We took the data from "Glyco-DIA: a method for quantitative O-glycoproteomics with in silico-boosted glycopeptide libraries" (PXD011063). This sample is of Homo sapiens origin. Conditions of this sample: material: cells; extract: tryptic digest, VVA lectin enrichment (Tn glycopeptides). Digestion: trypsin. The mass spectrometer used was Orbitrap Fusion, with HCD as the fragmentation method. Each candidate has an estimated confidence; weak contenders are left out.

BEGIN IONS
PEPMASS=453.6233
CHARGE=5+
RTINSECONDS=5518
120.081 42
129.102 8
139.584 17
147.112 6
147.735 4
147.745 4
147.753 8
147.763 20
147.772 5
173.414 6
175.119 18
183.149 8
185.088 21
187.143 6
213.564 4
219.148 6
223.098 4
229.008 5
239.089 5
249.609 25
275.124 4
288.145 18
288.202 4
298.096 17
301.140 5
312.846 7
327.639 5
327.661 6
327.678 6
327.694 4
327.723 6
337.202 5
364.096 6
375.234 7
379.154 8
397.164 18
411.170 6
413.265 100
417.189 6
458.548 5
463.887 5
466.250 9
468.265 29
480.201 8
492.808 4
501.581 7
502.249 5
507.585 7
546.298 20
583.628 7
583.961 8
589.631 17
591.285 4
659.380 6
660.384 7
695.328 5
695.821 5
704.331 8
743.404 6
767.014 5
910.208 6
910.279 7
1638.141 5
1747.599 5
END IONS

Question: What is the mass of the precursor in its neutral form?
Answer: A neutral mass of 2263.080 Da follows from (m/z − 1.00728) × 5.

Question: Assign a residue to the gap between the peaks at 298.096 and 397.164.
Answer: Gap: 99.068 | Match: valine (V) | Residue mass: 99.068

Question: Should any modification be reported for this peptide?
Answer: Affirmative: carbamidomethylation on C2.

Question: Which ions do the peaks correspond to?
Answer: 175.119 -> y(1); 288.202 -> y(2); 375.234 -> y(3); 546.298 -> y(5); 659.380 -> y(6); 704.331 -> y(12)++; 507.585 -> y(13)+++; 589.631 -> y(15)+++; 298.096 -> b(2); 397.164 -> b(3); 249.609 -> b(4)++; 743.404 -> y(7)-NH3; 695.328 -> y(12)-H2O++; 695.821 -> y(12)-NH3++; 379.154 -> b(3)-H2O; 480.201 -> b(4)-H2O; 120.081 -> imm F

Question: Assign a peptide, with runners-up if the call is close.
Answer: HC[Carbamidomethyl]VTFVLHEEDHTLGNSLR - near certain

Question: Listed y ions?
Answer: y1, y2, y3, y5, y6, y12, y13 and y15.

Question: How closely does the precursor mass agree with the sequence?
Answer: Theoretical m/z 453.6234; mass error -0.1 ppm.

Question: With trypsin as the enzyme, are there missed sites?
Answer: None.